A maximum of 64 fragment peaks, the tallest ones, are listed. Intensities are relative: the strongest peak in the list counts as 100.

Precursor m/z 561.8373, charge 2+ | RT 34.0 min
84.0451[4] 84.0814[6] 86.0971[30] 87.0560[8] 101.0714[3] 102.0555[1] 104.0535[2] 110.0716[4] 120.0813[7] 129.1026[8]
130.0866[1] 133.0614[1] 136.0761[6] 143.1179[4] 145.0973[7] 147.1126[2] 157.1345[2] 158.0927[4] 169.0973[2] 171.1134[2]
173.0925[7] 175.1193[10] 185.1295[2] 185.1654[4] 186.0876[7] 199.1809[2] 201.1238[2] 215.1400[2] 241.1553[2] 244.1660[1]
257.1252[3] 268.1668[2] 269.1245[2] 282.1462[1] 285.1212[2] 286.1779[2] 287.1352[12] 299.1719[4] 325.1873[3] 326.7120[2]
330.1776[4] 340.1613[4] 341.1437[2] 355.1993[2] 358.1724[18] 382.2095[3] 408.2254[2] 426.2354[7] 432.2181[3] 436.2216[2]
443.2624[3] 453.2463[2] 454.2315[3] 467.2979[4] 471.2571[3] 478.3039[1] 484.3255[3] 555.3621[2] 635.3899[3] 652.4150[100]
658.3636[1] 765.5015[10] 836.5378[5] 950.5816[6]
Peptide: TANALPAPLVR
Reliability: 99%
Precursor error: +3.9 ppm
Matched intensity: 75%
Backbone bonds with an ion: 7 of 10
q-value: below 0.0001
Neutral mass: 1121.660 Da
Order taken from the database: T1-A2, P8-V10
Peak labels: 86.0971: imm L/I, 87.0560: imm N, 145.0973: a2, 157.1345: int AL-CO, 158.0927: y1-NH3, 169.0973: int PA, 173.0925: b2, 175.1193: y1, 185.1295: int AL, 186.0876: int AN, 257.1252: int ANA, 269.1245: b3-H2O, 287.1352: b3, 299.1719: int NAL, 326.7120: y6²⁺, 330.1776: a4, 340.1613: b4-H2O, 341.1437: b4-NH3, 358.1724: b4, 443.2624: a5, 453.2463: b5-H2O, 454.2315: b5-NH3, 467.2979: y4-NH3, 471.2571: b5, 478.3039: int PAPLV, 484.3255: y4, 555.3621: y5, 635.3899: y6-NH3, 652.4150: y6, 765.5015: y7, 836.5378: y8, 950.5816: y9

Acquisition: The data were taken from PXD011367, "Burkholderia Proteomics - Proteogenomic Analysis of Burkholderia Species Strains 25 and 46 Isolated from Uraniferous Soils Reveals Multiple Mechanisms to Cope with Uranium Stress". Organism(s): Burkholderia sp. H5.7(2011). Recorded for this sample: strain: SRS-46; genome: SAMN08567954; material: cells; treatment: uranyl nitrate; dose: 1000 µM uranium; time: 1 day; medium: 4 M medium with 0.04% yeast extract. Proteins were cut into peptides with trypsin. The mass spectrometer used for acquisition was Q Exactive.